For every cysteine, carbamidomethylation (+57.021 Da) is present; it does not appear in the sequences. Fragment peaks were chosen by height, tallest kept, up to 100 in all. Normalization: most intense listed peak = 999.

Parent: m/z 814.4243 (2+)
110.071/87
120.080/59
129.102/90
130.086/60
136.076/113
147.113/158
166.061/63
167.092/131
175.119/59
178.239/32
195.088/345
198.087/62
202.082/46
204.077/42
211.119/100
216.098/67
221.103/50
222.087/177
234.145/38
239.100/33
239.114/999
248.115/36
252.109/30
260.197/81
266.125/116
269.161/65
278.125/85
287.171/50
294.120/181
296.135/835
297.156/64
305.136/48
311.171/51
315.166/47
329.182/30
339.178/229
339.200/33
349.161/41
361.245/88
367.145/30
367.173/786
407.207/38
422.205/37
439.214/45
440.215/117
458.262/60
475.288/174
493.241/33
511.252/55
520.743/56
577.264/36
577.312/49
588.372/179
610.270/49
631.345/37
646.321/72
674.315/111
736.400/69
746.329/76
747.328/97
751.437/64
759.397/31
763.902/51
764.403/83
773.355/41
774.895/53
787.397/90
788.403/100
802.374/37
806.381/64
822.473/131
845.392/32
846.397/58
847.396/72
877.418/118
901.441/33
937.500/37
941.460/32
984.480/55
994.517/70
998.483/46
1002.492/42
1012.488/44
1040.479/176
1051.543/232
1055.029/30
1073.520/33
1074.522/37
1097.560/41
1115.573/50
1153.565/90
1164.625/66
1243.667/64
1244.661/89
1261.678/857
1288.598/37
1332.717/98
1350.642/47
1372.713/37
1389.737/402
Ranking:
1) THGAPLGGDAYINTIK (prob. 99%)
Modifications: none
Chemical formula: C72H114N20O23
Precursor error: -1.5 ppm
Explained intensity: 75%
Bond coverage: 15 of 15
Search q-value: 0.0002
Ion assignments: 110.071 -> immonium H | 129.102 -> y1-H2O | 130.086 -> y1-NH3 | 136.076 -> immonium Y | 147.113 -> y1 | 167.092 -> int HG-CO | 195.088 -> int HG | 198.087 -> int NT-H2O | 211.119 -> a2 | 216.098 -> int NT | 221.103 -> b2-H2O | 239.114 -> b2 | 260.197 -> y2 | 266.125 -> int HGA | 278.125 -> b3-H2O | 296.135 -> b3 | 311.171 -> int INT-H2O | 329.182 -> int INT | 339.178 -> a4 | 349.161 -> b4-H2O | 361.245 -> y3 | 367.173 -> b4 | 439.214 -> b10(2+) | 440.215 -> int PLGGD | 458.262 -> y4-NH3 | 475.288 -> y4 | 511.252 -> int PLGGDA | 520.743 -> b11(2+) | 577.312 -> b6 | 588.372 -> y5 | 631.345 -> y12(2+) | 751.437 -> y6 | 763.902 -> y15(2+) | 764.403 -> y15(2+)+i | 806.381 -> b9 | 822.473 -> y7 | 877.418 -> b10 | 937.500 -> y8 | 994.517 -> y9 | 1012.488 -> a11 | 1040.479 -> b11 | 1051.543 -> y10 | 1153.565 -> b12 | 1164.625 -> y11 | 1243.667 -> y12-H2O | 1244.661 -> y12-NH3 | 1261.678 -> y12 | 1332.717 -> y13 | 1350.642 -> b14-H2O | 1372.713 -> y14-NH3 | 1389.737 -> y14

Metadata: The sample originates from Prevotella intermedia ATCC 25611 = DSM 20706. Recorded for this sample: strain: ATCC 25611. Digestion: trypsin. Spectra were acquired by HCD fragmentation; the instrument was Orbitrap Fusion Lumos.